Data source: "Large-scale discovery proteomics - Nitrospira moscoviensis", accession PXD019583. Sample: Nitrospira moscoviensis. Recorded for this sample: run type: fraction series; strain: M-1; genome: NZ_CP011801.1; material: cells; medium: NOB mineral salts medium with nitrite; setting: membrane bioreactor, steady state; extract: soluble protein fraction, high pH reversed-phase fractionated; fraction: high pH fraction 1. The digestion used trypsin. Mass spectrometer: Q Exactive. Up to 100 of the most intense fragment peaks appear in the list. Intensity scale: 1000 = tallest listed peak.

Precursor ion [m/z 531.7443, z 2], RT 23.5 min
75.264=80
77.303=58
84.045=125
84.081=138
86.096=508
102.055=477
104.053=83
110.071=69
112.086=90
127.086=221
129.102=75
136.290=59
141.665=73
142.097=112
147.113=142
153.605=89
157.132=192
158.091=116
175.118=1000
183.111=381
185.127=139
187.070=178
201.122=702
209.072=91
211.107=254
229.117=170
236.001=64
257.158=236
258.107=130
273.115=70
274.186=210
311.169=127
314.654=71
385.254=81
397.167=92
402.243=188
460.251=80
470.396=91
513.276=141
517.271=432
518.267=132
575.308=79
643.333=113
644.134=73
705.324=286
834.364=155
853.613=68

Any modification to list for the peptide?
No.

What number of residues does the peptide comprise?
10 residues in total.

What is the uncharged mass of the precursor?
1061.474 Da [(m/z − 1.00728) × 2].

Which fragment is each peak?
84.045: imm. E-H2O, 102.055: a1+, 104.053: imm. M, 112.086: imm. R-NH3, 158.091: y1-NH3+, 175.118: y1+, 187.070: internal EG, 201.122: a2+, 211.107: b2-H2O+, 229.117: b2+, 257.158: y2-NH3+, 274.186: y2+, 397.167: b4-H2O+, 460.251: y4+, 517.271: y5+, 705.324: y7+, 834.364: y8+

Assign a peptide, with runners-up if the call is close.
EVEGMGGEVR
Match probability: 99%